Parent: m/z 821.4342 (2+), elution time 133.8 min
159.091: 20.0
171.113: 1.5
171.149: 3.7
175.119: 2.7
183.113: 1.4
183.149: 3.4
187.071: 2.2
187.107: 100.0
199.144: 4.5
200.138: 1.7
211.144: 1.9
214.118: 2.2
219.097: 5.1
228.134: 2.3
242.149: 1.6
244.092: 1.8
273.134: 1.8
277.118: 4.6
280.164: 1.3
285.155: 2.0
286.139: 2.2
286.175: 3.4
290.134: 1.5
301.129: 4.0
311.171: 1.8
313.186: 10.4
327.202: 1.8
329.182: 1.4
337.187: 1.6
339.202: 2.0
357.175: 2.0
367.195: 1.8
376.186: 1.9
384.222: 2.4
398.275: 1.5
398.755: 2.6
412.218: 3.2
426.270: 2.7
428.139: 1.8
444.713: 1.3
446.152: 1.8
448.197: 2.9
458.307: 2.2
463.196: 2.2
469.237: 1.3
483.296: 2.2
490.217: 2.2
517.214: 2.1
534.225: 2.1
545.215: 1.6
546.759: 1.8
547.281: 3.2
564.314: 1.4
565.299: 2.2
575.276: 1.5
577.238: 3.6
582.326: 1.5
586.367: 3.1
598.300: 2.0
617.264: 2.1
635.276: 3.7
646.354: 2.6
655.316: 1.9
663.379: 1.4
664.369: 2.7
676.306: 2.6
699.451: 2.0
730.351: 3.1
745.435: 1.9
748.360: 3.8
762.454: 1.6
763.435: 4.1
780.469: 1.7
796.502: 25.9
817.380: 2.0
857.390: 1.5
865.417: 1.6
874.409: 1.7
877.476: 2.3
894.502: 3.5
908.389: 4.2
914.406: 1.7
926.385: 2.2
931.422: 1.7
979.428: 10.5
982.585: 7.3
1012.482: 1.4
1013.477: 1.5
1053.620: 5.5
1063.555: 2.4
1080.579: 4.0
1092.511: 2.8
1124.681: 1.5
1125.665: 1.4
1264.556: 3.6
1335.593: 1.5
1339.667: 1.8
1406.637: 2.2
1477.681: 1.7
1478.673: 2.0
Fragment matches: 187.107 = y2; 286.175 = y3; 748.360 = y6; 199.144 = b2; 313.186 = b3; 426.270 = b4; 483.296 = b5; 894.502 = b9; 1080.579 = b10; 730.351 = y6-H2O; 663.379 = b7-H2O; 664.369 = b7-NH3; 762.454 = b8-H2O; 763.435 = b8-NH3; 877.476 = b9-NH3; 1063.555 = b10-NH3; 1339.667 = b12-NH3; 171.149 = a2; 398.275 = a4; 171.113 = internal-LG; 200.138 = internal-NL-CO; 214.118 = internal-VN; 228.134 = internal-NL; 273.134 = internal-NW-CO; 277.118 = internal-FE; 285.155 = internal-NLG; 301.129 = internal-NW; 327.202 = internal-VNL; 376.186 = internal-FEV; 384.222 = internal-VNLG; 412.218 = internal-PTVN; 448.197 = internal-NWF; 463.196 = internal-WFE; 577.238 = internal-NWFE; 598.300 = internal-PTVNW; 159.091 = immonium W
Assignment: VVNLGPTVNWFEVPA (firm, 99%)
PTMs: none; Theoretical neutral mass: 1640.8562 Da; Precursor error: -1.5 ppm; Intensity explained: 56%; Cleavages seen: 8 of 14; Neutral mass: 1640.854 Da; Stretches of unproven order: P6-N9, F11-E12, P14-A15

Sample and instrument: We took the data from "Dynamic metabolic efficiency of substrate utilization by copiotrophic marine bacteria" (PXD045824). Species listed for the study: Alteromonas macleodii and Ruegeria pomeroyi DSS-3. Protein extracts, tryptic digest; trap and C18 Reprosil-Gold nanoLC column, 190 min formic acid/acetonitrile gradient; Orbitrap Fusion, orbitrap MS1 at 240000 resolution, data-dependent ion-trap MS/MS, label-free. Recorded for this sample: strain: DSS-3; material: cells; medium: acetate. Peptides were produced with trypsin as the protease. Data acquired on Orbitrap Fusion.